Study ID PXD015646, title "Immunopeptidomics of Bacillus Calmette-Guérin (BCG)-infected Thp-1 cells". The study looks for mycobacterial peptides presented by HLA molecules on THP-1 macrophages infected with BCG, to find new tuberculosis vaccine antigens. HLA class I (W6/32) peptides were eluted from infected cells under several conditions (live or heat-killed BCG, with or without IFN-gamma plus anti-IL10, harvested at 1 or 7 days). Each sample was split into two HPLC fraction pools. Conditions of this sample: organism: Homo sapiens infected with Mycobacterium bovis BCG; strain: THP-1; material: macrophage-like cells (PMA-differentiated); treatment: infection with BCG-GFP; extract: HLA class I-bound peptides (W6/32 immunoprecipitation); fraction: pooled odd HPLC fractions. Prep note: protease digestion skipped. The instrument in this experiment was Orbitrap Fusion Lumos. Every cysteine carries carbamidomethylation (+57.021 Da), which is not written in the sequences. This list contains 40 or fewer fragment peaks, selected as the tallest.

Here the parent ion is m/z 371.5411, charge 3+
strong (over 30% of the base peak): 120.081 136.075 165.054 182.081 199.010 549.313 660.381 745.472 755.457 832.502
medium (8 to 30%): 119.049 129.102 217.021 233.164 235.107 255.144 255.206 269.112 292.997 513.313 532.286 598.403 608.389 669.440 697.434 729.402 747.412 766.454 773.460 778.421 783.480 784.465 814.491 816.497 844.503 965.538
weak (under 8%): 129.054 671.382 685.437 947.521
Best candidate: FLRDKIASY
Match confidence: secure
Matched intensity: 52% | Cleavages seen: 6 of 8 | Precursor neutral mass: 1111.601 Da | Stretches of unproven order: L2-D4
Annotation: y(1) (182.081); y(2) (269.112); y(8) (965.538); b(4) (532.286); b(5) (660.381); b(6) (773.460); b(7) (844.503); y(8)-H2O (947.521); b(6)-H2O (755.457); a(2) (233.164); a(6) (745.472); internal LRDK (513.313); F immonium (120.081); Y immonium (136.075)